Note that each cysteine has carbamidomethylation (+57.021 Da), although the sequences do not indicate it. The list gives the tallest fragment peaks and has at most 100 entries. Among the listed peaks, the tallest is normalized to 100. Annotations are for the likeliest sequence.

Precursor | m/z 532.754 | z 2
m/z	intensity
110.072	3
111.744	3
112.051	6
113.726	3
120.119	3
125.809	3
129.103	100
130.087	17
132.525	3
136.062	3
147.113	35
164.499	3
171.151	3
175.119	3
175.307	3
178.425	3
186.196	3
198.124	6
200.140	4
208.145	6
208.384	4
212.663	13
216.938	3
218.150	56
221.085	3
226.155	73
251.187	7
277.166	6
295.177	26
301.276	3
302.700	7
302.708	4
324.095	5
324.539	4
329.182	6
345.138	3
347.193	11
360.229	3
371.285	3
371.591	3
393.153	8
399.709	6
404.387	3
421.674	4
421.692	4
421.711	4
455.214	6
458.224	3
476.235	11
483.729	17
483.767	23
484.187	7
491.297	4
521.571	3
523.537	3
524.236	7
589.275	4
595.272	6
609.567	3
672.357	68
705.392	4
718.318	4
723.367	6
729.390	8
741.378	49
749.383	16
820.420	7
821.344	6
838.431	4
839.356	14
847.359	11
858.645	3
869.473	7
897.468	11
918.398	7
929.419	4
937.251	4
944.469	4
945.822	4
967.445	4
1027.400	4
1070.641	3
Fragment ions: y(1) at 147.113; y(2) at 218.150; y(3) at 347.193; y(4) at 476.235; y(6) at 672.357; y(7) at 839.356; y(8) at 967.445; b(2) at 226.155; b(3) at 393.153; b(5) at 589.275; b(6) at 718.318; b(7) at 847.359; b(8) at 918.398; y(1)-H2O at 129.103; y(1)-NH3 at 130.087; y(2)-H2O at 200.140; y(3)-H2O at 329.182; y(4)-H2O at 458.224; y(7)-H3PO4 at 741.378; y(7)-H2O at 821.344; y(8)-H3PO4 at 869.473; b(2)-H2O at 208.145; b(3)-H3PO4 at 295.177; b(5)-H3PO4 at 491.297; b(7)-H3PO4 at 749.383; b(8)-H3PO4 at 820.420; precursor-H3PO4++ at 483.767; internal-PVEE at 455.214
Proposed peptide: PKS(ph)PVEEAK
Conf.: 99%
Elemental formula: C43H74N11O18P
Theoretical neutral mass: 1063.4951 Da
Bond coverage: 7 of 8
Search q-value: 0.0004
Protein: Neurofilament medium polypeptide (NEFM, P07197)
Position in protein: 683-691
Species: Homo sapiens
Observed mass: 1063.493 Da
Cleavage: one end was not made by the enzyme

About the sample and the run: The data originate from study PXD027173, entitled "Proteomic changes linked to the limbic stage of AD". The sample was prepared from Homo sapiens. Sample details: material: brain tissue, CA1 field of hippocampus; clinical group: Alzheimer's disease (Braak stage III-IV); extract: Fe(III)-IMAC phosphopeptide enrichment. Digestion protease: trypsin. For these measurements the instrument was Q Exactive HF and fragmentation was done by HCD.